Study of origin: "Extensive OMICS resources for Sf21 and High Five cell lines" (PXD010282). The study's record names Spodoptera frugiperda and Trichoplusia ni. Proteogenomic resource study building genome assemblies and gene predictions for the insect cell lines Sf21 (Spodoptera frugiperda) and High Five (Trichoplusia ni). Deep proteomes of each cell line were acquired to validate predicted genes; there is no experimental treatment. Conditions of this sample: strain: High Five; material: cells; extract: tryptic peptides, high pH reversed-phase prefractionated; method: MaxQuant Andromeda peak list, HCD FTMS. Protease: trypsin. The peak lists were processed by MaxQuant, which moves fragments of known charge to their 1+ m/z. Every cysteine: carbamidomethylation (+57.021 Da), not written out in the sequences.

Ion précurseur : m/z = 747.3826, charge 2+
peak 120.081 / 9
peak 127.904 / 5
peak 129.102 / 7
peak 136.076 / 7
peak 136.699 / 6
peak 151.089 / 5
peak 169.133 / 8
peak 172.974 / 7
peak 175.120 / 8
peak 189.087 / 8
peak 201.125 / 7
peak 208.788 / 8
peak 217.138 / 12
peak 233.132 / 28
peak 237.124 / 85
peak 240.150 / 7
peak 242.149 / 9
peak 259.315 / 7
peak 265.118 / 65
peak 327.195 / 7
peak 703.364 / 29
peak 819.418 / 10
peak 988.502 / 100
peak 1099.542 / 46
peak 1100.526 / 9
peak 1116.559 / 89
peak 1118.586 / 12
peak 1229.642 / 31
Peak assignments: y1 at 175.12, y5 at 703.36, y8 at 988.50, y9 at 1116.56, y10 at 1229.64, b2 at 265.12, y9-NH3 at 1099.54, a2 at 237.12, IQ internal at 242.15, imm F at 120.08, imm Y at 136.08
Match: TYIQGLDMHFIR (confidence 0.90)
Calculated monoisotopic mass: 1492.7497 Da | Precursor mass error: +0.7 ppm | Protein's organism: Trichoplusia ni | Measured neutral mass: 1492.751 Da | Residues the ladder does not order: T1-Y2, G5-D7, M8-I11